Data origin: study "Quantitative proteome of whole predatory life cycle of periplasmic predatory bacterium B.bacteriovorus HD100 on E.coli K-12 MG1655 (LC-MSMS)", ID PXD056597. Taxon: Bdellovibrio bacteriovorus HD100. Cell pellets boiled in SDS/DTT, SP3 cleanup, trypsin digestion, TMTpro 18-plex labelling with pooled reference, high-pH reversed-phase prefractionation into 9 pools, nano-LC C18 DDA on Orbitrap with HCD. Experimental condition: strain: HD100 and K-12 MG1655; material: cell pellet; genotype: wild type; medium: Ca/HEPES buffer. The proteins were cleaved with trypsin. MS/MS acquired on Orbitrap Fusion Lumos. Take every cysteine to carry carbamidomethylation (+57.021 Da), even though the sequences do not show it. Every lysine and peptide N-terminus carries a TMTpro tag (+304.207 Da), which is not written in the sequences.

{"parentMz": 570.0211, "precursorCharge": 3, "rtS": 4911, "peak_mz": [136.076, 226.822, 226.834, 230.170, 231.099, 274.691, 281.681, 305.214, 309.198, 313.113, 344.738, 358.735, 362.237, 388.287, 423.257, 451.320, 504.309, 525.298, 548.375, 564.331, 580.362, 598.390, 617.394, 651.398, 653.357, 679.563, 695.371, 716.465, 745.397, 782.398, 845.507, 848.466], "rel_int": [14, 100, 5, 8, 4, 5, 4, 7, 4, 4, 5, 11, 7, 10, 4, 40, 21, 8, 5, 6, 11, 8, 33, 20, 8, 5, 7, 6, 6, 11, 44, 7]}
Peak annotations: y1 +K at 451.320; y2 +E at 580.362; y3 +A at 651.398; b2 +AQ at 504.309; b3 +L at 617.394; b4 +V at 716.465; b5 +E at 845.507; y2-H2O++ at 281.681; whole tag at 305.214
Ranking:
* AQLVELVAEK: almost certain, 99%
Modified residues: only the fixed ones; Intensity explained: 42%; Protein match: DNA-binding protein HU-alpha (HU-2) (hua, Q6MLB0); Protein positions: 4-13; Organism: Bdellovibrio bacteriovorus; Measured neutral mass: 1707.041 Da; Residues the ladder does not order: A1-Q2, L6-V7